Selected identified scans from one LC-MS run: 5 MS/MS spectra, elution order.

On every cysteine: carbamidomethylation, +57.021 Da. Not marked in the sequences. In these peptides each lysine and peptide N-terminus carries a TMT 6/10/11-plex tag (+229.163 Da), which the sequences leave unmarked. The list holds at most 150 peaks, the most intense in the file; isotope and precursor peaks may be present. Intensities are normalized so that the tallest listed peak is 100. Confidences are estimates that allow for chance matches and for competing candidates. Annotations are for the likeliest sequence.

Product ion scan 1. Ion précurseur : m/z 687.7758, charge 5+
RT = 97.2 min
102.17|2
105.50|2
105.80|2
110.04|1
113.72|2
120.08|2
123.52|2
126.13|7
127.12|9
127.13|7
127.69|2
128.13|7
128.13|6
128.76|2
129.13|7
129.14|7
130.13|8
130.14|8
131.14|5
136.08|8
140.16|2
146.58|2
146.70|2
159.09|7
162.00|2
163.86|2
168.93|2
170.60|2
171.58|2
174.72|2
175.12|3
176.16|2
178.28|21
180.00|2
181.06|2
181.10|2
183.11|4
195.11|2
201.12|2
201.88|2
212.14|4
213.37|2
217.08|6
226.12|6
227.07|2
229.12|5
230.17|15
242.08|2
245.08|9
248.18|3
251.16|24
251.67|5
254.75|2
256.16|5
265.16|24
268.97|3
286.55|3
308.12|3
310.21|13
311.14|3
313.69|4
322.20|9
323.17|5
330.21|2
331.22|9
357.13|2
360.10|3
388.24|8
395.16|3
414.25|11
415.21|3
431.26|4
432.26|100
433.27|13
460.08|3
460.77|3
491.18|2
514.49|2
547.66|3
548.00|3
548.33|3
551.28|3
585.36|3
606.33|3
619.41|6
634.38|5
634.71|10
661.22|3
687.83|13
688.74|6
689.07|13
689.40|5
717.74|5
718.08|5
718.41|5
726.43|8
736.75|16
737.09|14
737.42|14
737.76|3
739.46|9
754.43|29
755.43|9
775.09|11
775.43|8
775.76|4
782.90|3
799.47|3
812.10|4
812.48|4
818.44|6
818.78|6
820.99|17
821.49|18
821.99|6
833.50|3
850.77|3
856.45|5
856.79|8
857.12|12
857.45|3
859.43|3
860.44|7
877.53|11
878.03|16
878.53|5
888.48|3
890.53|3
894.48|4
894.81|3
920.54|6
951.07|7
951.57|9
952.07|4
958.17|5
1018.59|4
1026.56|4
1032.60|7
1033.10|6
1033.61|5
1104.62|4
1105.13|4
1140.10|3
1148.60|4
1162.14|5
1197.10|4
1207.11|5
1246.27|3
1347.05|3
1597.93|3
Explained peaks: 120.08: imm F, 126.13: reporter ion, 127.12: reporter ion, 127.13: reporter ion, 128.13: reporter ion, 128.13: reporter ion, 129.13: reporter ion, 129.14: reporter ion, 130.13: reporter ion, 130.14: reporter ion, 131.14: reporter ion, 136.08: imm Y, 175.12: y1, 183.11: int LS-H2O, 195.11: int PP, 201.12: int LS, 217.08: int DE-CO, 226.12: int PQ, 227.07: int DE-H2O, 229.12: int LD, 230.17: cleaved tag, 245.08: int DE, 308.12: int GSY, 310.21: y3(2+), 311.14: int YF, 323.17: int PPQ, 331.22: b1, 360.10: int DED, 414.25: b2-H2O, 415.21: int LSVD, 432.26: b2, 433.27: b2+i, 460.77: y6(2+), 547.66: y10(3+), 548.00: y10(3+)+i, 548.33: y10(3+)+2i, 551.28: int PPQLD, 585.36: y11(3+), 619.41: y3, 634.38: y12(3+), 634.71: y12(3+)+i, 717.74: y14(3+), 718.08: y14(3+)+i, 718.41: y14(3+)+2i, 726.43: a5, 736.75: y15(3+), 737.09: y15(3+)+i, 737.42: y15(3+)+2i, 737.76: y15(3+)+3i, 739.46: y9(2+), 754.43: b5, 755.43: b5+i, 775.09: y16(3+), 775.43: y16(3+)+i, 775.76: y16(3+)+2i, 812.48: y10-NH3(2+), 820.99: y10(2+), 821.49: y10(2+)+i, 821.99: y10(2+)+2i, 833.50: y5, 856.45: y18(3+), 856.79: y18(3+)+i, 857.12: y18(3+)+2i, 857.45: y18(3+)+3i, 877.53: y11(2+), 878.03: y11(2+)+i, 878.53: y11(2+)+2i, 920.54: y6, 951.07: y12(2+), 951.57: y12(2+)+i, 952.07: y12(2+)+2i, 1032.60: y13(2+), 1033.10: y13(2+)+i, 1104.62: y15(2+), 1105.13: y15(2+)+i, 1162.14: y16(2+)
First choice: TTPPQLDEDGSYFLYSKLSVDKSR via the M+1 peak (99%)

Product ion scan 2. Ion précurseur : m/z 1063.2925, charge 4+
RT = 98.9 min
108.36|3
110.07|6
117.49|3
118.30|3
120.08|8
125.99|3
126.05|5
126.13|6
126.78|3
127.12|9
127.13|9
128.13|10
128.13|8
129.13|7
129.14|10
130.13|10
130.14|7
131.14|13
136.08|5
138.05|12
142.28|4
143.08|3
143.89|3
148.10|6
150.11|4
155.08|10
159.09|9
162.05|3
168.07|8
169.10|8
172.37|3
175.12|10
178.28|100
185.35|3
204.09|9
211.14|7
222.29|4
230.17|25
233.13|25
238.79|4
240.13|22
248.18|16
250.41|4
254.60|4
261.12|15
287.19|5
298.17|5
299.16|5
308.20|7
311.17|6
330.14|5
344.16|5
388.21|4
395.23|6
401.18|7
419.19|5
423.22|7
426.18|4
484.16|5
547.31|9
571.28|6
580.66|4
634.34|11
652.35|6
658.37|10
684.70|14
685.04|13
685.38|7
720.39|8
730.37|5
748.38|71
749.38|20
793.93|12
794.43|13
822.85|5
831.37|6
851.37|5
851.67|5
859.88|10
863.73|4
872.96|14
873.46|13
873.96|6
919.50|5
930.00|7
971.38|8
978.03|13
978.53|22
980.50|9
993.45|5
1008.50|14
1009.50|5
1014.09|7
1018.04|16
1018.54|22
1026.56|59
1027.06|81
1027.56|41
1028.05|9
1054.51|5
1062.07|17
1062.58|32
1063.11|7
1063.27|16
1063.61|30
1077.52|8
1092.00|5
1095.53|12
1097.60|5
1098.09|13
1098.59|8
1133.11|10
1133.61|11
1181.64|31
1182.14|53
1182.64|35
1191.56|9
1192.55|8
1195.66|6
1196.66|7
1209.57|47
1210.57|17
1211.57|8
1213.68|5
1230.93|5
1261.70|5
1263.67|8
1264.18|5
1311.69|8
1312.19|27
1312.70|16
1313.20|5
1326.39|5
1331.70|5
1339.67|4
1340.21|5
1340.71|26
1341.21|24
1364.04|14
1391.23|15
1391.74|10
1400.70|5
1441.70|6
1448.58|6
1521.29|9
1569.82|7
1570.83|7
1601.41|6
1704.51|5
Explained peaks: 126.13: reporter ion, 127.12: reporter ion, 127.13: reporter ion, 128.13: reporter ion, 128.13: reporter ion, 129.13: reporter ion, 129.14: reporter ion, 130.13: reporter ion, 130.14: reporter ion, 131.14: reporter ion, 136.08: imm Y, 175.12: y1, 230.17: cleaved tag, 240.13: int PAA, 287.19: b1, 298.17: int PLS, 308.20: int PPL, 311.17: int PAAA, 395.23: int PPLS, 419.19: int PYTG, 547.31: b3, 571.28: int PYPAAA, 634.34: b4, 652.35: y17(3+), 658.37: y5, 684.70: y18(3+), 685.04: y18(3+)+i, 685.38: y18(3+)+2i, 720.39: a5, 730.37: b5-H2O, 748.38: b5, 749.38: b5+i, 793.93: y13(2+), 794.43: y13(2+)+i, 872.96: y15(2+), 873.46: y15(2+)+i, 873.96: y15(2+)+2i, 978.03: y17(2+), 978.53: y17(2+)+i, 980.50: a7, 1008.50: b7, 1009.50: b7+i, 1018.04: y18-NH3(2+), 1018.54: y18-NH3(2+)+i, 1026.56: y18(2+), 1027.06: y18(2+)+i, 1027.56: y18(2+)+2i, 1028.05: y18(2+)+3i, 1077.52: b8-H2O, 1095.53: b8, 1097.60: y20(2+), 1098.09: y20(2+)+i, 1098.59: y20(2+)+2i, 1133.11: y21(2+), 1133.61: y21(2+)+i, 1181.64: y22(2+), 1182.14: y22(2+)+i, 1182.64: y22(2+)+2i, 1191.56: b9-H2O, 1192.55: b9-NH3, 1195.66: y10-NH3, 1196.66: y10-NH3+i, 1209.57: b9, 1210.57: b9+i, 1211.57: b9+2i, 1311.69: y24(2+), 1312.19: y24(2+)+i, 1312.70: y24(2+)+2i, 1313.20: y24(2+)+3i, 1340.21: y25(2+), 1340.71: y25(2+)+i, 1341.21: y25(2+)+2i, 1569.82: y13-NH3, 1570.83: y13-NH3+i
First choice: GPYSNPYSNPYTGPYPAAAPPLSAPNYPTISRPLICR via the M+1 peak (99%)

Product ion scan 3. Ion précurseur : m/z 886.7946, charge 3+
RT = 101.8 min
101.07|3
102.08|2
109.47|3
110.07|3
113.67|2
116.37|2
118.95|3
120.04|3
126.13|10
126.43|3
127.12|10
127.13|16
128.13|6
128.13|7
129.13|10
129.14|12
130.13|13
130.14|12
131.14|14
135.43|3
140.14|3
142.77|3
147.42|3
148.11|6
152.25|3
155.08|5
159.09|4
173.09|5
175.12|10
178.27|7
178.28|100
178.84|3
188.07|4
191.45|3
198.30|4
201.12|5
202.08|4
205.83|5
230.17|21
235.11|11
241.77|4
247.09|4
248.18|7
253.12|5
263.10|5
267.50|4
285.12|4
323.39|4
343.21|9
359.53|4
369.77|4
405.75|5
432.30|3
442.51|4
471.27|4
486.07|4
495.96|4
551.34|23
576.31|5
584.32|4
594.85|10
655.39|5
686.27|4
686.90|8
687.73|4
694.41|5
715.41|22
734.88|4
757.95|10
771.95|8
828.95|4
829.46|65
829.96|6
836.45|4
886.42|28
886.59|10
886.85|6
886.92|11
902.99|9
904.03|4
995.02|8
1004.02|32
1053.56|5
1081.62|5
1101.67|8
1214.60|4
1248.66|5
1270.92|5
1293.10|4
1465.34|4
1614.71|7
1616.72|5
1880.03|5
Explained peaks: 101.07: imm Q, 126.13: reporter ion, 127.12: reporter ion, 127.13: reporter ion, 128.13: reporter ion, 128.13: reporter ion, 129.13: reporter ion, 129.14: reporter ion, 130.13: reporter ion, 130.14: reporter ion, 131.14: reporter ion, 230.17: cleaved tag, 235.11: y2-H2O, 253.12: y2, 551.34: b6(2+), 594.85: b7(2+), 686.90: b9(2+), 715.41: b10(2+), 771.95: b11(2+), 829.46: b12(2+), 829.96: b12(2+)+i, 902.99: b13(2+), 995.02: b15-H2O(2+), 1004.02: b15(2+), 1101.67: b6
First choice: QKTGLDSPSGIDFSDITANSF (90%)

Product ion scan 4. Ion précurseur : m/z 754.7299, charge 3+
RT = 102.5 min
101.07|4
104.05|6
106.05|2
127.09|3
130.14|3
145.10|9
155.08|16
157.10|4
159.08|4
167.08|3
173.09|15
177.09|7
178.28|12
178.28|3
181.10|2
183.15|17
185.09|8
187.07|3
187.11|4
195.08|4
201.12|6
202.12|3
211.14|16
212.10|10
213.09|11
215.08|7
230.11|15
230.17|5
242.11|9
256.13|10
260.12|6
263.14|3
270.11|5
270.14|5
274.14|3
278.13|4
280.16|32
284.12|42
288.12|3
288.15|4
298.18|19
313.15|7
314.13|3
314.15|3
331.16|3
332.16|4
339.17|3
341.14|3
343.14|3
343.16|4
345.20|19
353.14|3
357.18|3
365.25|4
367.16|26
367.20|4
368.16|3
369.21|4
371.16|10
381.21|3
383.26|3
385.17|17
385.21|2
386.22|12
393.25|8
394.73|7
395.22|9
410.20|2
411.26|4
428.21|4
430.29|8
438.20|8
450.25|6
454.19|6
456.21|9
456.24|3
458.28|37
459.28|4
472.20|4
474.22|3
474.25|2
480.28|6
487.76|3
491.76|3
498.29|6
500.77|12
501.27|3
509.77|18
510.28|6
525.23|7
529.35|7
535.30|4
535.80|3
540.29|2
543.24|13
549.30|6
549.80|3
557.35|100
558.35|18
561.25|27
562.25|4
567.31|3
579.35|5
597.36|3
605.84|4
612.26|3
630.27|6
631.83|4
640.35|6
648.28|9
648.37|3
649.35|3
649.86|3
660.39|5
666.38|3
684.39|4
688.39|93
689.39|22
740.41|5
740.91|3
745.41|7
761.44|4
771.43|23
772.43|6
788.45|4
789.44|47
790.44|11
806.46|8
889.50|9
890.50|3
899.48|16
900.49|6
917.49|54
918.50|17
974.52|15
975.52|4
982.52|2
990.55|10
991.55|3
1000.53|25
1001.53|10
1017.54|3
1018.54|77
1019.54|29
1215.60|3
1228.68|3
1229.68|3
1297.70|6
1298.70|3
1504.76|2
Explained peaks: 101.07: imm Q, 104.05: imm M, 106.05: y1, 127.09: int PG-CO, 130.14: reporter ion, 145.10: int TA-CO, 155.08: int PG, 157.10: int SP-CO, 159.08: y2-H2O, 167.08: int SP-H2O, 173.09: int TA, 177.09: y2, 183.15: int PL-CO, 185.09: int SP, 187.07: int GE, 187.11: int SV, 201.12: int LS, 202.12: int TQ-CO, 211.14: int PL, 212.10: int TQ-H2O, 230.11: int TQ, 230.17: cleaved tag, 242.11: int SPG, 256.13: int SVS-H2O, 260.12: y3-H2O, 270.11: int GET-H2O, 270.14: int SLS-H2O, 274.14: int SVS, 278.13: y3, 280.16: int PLS-H2O, 284.12: int PGE, 288.12: int GET, 288.15: int SLS, 298.18: int PLS, 313.15: int TQT-H2O, 314.15: int VMT-H2O, 331.16: int TQT, 332.16: int VMT, 345.20: b1, 371.16: int SPGE, 385.17: int PGET, 411.26: int PLSL, 428.21: int TQTP, 430.29: a2, 456.21: int PGETA, 458.28: b2, 459.28: b2+i, 498.29: int PLSLS, 529.35: a3, 543.24: y6-H2O, 557.35: b3, 558.35: b3+i, 561.25: y6, 562.25: y6+i, 597.36: int PLSLSV, 630.27: y7-H2O, 648.28: y7, 660.39: a4, 688.39: b4, 689.39: b4+i, 761.44: a5, 771.43: b5-H2O, 772.43: b5-H2O+i, 789.44: b5, 790.44: b5+i, 889.50: a6, 890.50: a6+i, 899.48: b6-H2O, 900.49: b6-H2O+i, 917.49: b6, 918.50: b6+i, 990.55: a7, 991.55: a7+i, 1000.53: b7-H2O, 1001.53: b7-H2O+i, 1018.54: b7, 1019.54: b7+i, 1228.68: b9, 1229.68: b9+i, 1297.70: b10-H2O, 1298.70: b10-H2O+i
First choice: DIVMTQTPLSLSVSPGETAS (99%)

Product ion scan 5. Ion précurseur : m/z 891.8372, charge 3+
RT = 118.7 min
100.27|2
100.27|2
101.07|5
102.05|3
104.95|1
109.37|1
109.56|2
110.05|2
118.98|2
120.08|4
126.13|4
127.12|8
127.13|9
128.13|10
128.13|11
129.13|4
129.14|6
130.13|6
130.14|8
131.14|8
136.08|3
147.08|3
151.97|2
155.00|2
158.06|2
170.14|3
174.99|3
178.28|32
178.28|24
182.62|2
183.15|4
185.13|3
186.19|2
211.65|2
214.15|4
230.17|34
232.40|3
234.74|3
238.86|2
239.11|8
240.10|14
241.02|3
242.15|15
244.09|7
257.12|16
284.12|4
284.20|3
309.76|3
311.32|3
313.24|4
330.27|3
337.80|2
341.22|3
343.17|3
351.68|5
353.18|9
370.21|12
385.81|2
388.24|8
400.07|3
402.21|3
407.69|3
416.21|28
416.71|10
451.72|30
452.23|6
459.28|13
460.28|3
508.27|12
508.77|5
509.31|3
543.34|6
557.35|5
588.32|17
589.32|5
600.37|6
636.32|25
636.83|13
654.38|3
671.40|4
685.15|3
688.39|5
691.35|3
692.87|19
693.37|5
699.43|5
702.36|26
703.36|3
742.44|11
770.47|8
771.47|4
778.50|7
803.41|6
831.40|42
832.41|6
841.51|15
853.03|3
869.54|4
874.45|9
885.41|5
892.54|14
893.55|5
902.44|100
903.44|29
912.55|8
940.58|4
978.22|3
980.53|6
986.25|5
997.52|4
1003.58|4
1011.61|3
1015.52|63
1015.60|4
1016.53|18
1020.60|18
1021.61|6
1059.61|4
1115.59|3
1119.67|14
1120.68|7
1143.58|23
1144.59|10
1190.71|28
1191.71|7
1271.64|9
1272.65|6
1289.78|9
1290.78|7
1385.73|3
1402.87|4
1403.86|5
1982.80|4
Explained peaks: 101.07: imm Q, 102.05: imm E, 120.08: imm F, 126.13: reporter ion, 127.12: reporter ion, 127.13: reporter ion, 128.13: reporter ion, 128.13: reporter ion, 129.13: reporter ion, 129.14: reporter ion, 130.13: reporter ion, 130.14: reporter ion, 131.14: reporter ion, 185.13: int AL, 214.15: int LQ-CO, 230.17: cleaved tag, 242.15: int LQ, 244.09: int EN, 257.12: int QQ, 284.20: int LVA, 341.22: int QLV, 370.21: int LQQ, 388.24: b2, 459.28: b3, 460.28: b3+i, 543.34: int NKA, 588.32: b4, 589.32: b4+i, 600.37: int QNK, 671.40: int QNKA, 699.43: int VQNK, 702.36: b5, 703.36: b5+i, 778.50: y5, 803.41: a6, 831.40: b6, 832.41: b6+i, 874.45: a7, 885.41: b7-NH3, 902.44: b7, 903.44: b7+i, 997.52: b8-H2O, 1003.58: y7-NH3, 1015.52: b8, 1016.53: b8+i, 1020.60: y7, 1021.61: y7+i, 1115.59: a9, 1119.67: y8, 1120.68: y8+i, 1143.58: b9, 1144.59: b9+i, 1190.71: y9, 1191.71: y9+i, 1271.64: b10, 1272.65: b10+i, 1289.78: y10, 1290.78: y10+i, 1402.87: y11, 1403.86: y11+i
First choice: SAAENEALQQLVAVQNKAAFL (99%)

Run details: Species in the dataset: Canis lupus familiaris and Angiostrongylus vasorum. Sample conditions: material: plasma (citrate); health: healthy; tmt channels: Angiostrongylus vasorum ESP-treated and PBS control, 5 dogs each; extract: post-polymer N-terminal peptides (TAILS). Proteins were cut into peptides with trypsin. Spectra were acquired by HCD fragmentation; the instrument was Orbitrap Fusion Lumos.